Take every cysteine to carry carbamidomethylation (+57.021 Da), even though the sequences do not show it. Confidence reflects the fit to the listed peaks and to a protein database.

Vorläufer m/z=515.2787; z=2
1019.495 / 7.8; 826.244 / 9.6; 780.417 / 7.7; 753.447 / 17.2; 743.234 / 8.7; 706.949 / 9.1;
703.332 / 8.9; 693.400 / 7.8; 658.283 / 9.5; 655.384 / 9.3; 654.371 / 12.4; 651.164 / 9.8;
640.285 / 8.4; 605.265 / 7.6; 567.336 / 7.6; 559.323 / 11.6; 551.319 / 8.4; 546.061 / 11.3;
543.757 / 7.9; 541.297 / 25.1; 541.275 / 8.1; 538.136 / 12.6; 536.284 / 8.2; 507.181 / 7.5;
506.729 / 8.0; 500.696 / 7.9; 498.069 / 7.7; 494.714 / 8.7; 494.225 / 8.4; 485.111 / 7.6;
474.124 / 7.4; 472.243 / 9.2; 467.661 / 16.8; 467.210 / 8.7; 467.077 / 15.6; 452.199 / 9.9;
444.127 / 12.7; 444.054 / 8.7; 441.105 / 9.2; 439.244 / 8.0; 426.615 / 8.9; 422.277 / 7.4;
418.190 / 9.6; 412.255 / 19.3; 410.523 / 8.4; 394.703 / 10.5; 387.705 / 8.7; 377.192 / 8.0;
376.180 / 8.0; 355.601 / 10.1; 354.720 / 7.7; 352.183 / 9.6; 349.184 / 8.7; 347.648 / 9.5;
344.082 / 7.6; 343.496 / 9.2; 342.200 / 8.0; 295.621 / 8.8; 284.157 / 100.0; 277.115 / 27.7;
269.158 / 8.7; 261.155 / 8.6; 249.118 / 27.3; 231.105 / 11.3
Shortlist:
  FEVIEKPPA (almost certain)
Modifications: none | Chemical formula: C49H76N10O14 | Monoisotopic mass: 1028.5542 Da | Precursor error: -11.1 ppm | Residues whose order the peaks leave open: F1-E2, P7-A9
Assigned peaks: 284.157 is y(3), 277.115 is b(2), 249.118 is a(2), 541.297 is y(5), 412.255 is y(4), 753.447 is y(7), 654.371 is y(6), 342.200 is int(EVI), 376.180 is b(3)

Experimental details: The digest was prepared with trypsin. Recorded on timsTOF Pro.